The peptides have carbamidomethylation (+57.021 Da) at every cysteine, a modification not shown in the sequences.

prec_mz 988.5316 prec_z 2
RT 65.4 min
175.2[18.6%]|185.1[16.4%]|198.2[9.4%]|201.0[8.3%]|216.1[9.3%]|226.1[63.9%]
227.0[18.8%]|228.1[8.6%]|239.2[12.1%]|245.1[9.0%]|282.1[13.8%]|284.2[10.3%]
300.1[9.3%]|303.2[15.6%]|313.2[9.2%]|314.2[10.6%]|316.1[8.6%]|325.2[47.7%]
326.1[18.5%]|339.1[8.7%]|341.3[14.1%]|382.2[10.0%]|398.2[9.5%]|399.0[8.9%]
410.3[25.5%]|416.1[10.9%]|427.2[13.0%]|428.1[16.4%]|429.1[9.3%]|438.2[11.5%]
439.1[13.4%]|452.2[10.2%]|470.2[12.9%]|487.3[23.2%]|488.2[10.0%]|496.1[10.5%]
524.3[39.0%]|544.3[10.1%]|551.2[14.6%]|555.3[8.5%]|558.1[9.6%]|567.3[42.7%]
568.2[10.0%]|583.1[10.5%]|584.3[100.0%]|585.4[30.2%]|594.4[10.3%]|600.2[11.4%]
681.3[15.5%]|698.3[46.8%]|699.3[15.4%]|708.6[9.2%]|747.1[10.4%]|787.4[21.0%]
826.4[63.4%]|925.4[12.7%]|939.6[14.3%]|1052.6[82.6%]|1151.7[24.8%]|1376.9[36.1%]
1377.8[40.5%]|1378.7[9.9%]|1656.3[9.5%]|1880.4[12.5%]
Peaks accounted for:
175.2,y1
303.2,y2
487.3,y4
584.3,y5
698.3,y6
826.4,y7
939.6,y8
1052.6,y9
1151.7,y10
1376.9,y12
185.1,b2
314.2,b3
600.2,b6
470.2,y4-NH3
681.3,y6-NH3
583.1,b6-NH3
567.3,y5-NH3 or y10-H2O^2
488.2,y4 iso1
585.4,y5 iso1
699.3,y6 iso1
Candidates:
  IAEDGNPQVLIKNPPSQR (confidence 99%)
Formula: C85H142N26O28
Error: -0.0 ppm
Matched intensity: 48%
Cleavages seen: 12 of 17
Source protein: Glutamine transport ATP-binding protein GlnQ (glnQ, P10346)
Residues: 214-231
Precursor neutral mass: 1975.049 Da
Order not fixed by the main ion series: I1-A2, D4-N6, P7-Q8, P15-S16

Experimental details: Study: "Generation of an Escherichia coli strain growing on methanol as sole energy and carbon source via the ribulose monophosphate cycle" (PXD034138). This one is from Escherichia coli. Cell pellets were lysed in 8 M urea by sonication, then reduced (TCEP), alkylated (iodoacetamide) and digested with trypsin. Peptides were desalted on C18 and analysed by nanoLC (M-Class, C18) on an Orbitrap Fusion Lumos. Experimental condition: material: cells. Digestion of the proteins employed trypsin. Spectra were acquired on Orbitrap Fusion Lumos. Fragments were measured at unit resolution, so match them within 0.5 m/z.